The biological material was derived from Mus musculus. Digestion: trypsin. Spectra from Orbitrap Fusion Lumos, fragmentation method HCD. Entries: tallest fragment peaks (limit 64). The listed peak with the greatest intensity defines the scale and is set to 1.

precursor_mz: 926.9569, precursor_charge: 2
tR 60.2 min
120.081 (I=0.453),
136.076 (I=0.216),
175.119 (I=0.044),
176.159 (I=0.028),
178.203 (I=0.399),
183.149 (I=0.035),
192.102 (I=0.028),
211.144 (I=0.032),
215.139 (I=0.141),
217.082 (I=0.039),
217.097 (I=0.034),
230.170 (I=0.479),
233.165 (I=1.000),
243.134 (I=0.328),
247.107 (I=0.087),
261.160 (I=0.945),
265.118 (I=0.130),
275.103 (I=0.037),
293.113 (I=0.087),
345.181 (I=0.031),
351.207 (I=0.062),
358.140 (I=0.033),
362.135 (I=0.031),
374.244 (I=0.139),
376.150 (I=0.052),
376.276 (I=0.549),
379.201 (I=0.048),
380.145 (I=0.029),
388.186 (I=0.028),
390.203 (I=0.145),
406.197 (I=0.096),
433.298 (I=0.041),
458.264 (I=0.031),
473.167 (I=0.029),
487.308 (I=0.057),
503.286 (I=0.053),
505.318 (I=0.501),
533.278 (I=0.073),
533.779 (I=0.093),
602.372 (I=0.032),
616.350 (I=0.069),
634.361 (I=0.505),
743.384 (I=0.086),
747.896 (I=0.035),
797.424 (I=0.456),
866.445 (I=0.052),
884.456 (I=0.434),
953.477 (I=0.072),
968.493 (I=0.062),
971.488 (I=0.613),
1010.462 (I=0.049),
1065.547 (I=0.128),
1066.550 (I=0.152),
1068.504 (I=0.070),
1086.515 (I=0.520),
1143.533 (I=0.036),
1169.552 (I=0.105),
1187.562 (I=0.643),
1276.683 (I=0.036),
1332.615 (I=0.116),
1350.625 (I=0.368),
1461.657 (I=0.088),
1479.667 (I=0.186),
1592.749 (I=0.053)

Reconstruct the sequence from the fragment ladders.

Neutral precursor mass: 1851.899 Da, from m/z 926.9569 at charge 2+.

Here is the y series, read from the C-terminus and starting from water plus a proton (19.018):
y1 376.276: +357.258 = K(+229.16)
y2 505.318: +129.042 = E
y3 634.361: +129.043 = E
y4 797.424: +163.063 = Y
y5 884.456: +87.032 = S
y6 971.488: +87.032 = S
y7 1086.515: +115.027 = D
y8 1187.562: +101.047 = T
y9 1350.625: +163.063 = Y
y10 1479.667: +129.042 = E
y11 1592.749: +113.082 = L/I
Last y ion to MH+: 260.16 = a gap consistent with F + L/I

b fragments, read from the N-terminus, starting with one proton (1.007):
b2 261.160: +260.153 = a gap consistent with F + L/I
b3 374.244: +113.084 = L/I
b4 503.286: +129.042 = E

These singly charged ions give only part of the sequence: (260.153 Da)LEYTDSSYEEK(+229.16). L = Leu or Ile.

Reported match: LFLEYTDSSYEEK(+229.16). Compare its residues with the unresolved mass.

- LF: calculated 260.152, observed 260.153
Total: 1851.898 Da calculated, 1851.899 Da from the precursor.

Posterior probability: 0.99
Interpreted peaks:
mz,ion
120.081,immonium F
136.076,immonium Y
215.139,int. LE-CO
217.082,int. TD
230.170,whole tag
233.165,a2
243.134,int. LE
247.107,int. YT-H2O
261.160,b2
265.118,int. YT
275.103,int. EY-H2O
293.113,int. EY
362.135,int. YTD-H2O
374.244,b3
376.276,y1
380.145,int. YTD
388.186,int. LEY-H2O
390.203,int. FLE
406.197,int. LEY
487.308,y2-H2O
503.286,b4
505.318,y2
616.350,y3-H2O
634.361,y3
797.424,y4
866.445,y5-H2O
884.456,y5
953.477,y6-H2O
971.488,y6
1068.504,y7-H2O
1086.515,y7
1169.552,y8-H2O
1187.562,y8
1332.615,y9-H2O
1350.625,y9
1461.657,y10-H2O
1479.667,y10
1592.749,y11